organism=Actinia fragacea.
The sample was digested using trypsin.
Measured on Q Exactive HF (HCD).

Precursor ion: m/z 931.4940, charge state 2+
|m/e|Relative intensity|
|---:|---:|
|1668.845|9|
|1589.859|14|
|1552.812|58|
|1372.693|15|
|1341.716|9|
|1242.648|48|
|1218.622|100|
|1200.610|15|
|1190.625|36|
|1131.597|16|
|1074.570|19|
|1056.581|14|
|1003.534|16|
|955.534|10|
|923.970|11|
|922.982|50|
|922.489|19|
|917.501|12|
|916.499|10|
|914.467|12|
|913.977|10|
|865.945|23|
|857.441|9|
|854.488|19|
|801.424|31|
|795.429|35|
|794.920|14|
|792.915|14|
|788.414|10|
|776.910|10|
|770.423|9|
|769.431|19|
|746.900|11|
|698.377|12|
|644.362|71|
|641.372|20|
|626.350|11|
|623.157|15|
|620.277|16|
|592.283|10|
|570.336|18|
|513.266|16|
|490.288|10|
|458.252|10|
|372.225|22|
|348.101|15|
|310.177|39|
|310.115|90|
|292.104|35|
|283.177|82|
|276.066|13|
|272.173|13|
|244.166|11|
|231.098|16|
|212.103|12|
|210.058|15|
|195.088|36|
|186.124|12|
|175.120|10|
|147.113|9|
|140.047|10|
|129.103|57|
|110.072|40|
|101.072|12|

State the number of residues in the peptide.
Residue count: 18.

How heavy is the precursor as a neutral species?
First m/z − 1.00728, then × 2: 1860.973 Da.

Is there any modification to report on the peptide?
Negative.

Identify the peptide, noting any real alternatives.
RSNVLAQFSAGSPGKTEL, 99%

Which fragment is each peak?
  101.072 imm Q
  283.177 int. PGK
  490.288 y4
  513.266 int. PGKTE
  570.336 b5
  626.350 y6-H2O
  641.372 b6
  644.362 y6
  769.431 b7
  788.414 y8
  792.915 b16-NH3^2
  801.424 b16^2
  865.945 b17^2
  916.499 b8
  922.489 parent-H2O^2
  922.982 parent-NH3^2
  1003.534 b9
  1074.570 b10
  1131.597 b11
  1190.625 a12
  1200.610 b12-H2O
  1218.622 b12
  1372.693 b14

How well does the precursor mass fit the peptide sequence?
Error +2.2 ppm vs. calculated m/z 931.4920.

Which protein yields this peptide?
protein disulfide-isomerase (LOC116305384, A0A6P8IV09, Actinia tenebrosa), residues 347 to 364.

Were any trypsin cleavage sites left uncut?
2 skipped, after R1 and K15.